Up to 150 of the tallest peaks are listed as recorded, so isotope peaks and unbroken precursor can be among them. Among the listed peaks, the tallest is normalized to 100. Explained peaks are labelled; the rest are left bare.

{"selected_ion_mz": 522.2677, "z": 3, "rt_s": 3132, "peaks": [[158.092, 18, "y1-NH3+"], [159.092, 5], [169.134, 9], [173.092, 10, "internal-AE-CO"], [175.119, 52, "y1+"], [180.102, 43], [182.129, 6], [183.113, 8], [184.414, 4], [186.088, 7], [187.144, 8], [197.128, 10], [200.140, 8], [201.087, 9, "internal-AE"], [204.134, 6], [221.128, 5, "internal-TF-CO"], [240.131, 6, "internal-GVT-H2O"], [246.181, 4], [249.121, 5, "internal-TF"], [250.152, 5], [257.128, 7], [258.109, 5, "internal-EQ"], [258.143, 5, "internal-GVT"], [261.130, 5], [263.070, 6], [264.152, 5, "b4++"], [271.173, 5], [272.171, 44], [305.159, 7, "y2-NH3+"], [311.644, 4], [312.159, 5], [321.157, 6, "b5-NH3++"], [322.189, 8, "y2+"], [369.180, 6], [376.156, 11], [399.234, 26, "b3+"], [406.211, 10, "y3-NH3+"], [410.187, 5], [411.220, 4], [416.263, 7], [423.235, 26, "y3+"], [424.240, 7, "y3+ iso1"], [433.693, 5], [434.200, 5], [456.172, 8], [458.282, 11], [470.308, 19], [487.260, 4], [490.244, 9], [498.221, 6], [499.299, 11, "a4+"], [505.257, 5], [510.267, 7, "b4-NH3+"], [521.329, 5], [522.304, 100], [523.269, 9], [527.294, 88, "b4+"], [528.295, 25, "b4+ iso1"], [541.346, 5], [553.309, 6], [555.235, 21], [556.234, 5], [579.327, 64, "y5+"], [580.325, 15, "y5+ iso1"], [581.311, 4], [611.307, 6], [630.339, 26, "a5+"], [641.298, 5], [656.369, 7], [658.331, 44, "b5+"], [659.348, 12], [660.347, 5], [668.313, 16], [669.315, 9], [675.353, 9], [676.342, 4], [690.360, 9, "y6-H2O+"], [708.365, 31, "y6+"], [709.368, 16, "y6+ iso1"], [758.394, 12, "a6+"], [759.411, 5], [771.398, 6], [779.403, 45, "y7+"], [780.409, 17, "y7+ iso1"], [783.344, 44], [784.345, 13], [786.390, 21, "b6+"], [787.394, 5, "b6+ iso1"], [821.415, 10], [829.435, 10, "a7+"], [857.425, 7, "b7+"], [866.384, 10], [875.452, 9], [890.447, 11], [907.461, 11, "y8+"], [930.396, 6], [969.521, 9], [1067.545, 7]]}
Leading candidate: RIEQMQAEGVTFR
Est. probability: 99%
Molecular formula: C66H109N21O21S | Theoretical neutral mass: 1563.7828 Da | Bond coverage: 9 of 12 | Taxon: Cupriavidus metallidurans | Precursor neutral mass: 1563.781 Da | Order taken from the database: R1-E3, G9-V10

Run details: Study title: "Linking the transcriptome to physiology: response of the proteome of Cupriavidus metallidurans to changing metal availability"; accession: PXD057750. Source species: Cupriavidus metallidurans CH34. Cleaved with trypsin. Acquisition: HCD on Orbitrap Exploris 480.